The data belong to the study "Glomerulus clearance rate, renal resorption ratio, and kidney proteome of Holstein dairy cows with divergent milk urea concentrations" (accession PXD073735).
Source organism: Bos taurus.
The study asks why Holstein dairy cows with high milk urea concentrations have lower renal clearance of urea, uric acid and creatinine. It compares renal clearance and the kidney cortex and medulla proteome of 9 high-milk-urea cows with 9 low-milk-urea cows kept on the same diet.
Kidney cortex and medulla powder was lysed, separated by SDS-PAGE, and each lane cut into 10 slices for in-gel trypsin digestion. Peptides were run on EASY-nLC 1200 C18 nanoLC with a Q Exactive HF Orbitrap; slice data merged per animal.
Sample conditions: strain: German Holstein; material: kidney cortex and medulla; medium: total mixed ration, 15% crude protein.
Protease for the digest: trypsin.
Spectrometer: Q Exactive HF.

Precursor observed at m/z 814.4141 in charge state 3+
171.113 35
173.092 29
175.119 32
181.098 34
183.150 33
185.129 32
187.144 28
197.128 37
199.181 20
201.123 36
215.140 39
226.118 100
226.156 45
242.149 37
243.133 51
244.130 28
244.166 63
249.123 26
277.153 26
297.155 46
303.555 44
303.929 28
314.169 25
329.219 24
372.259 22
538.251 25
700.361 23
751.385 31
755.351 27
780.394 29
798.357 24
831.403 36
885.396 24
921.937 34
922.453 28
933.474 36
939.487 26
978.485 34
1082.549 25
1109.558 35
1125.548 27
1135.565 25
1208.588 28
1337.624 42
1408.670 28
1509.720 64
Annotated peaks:
244.166	y2+
372.259	y3+
933.474	y7+
1208.588	y9+
1337.624	y10+
1408.670	y11+
1509.720	y12+
755.351	y12++
921.937	y15++
978.485	y16++
173.092	b2+
244.130	b3+
226.156	y2-H2O+
226.118	b3-H2O+
314.169	int. AIE
Proposed peptides: {"ATAIELGYLTAEQFDEW[Dioxidation]VKPK": "85%"}
PTMs: dioxidation on W17; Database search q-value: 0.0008; Species: Bos taurus; Neutral mass: 2440.220 Da; Stretches of unproven order: A1-T2, I4-E5, G7-L9, Q13-F14, D15-V18, P20-K21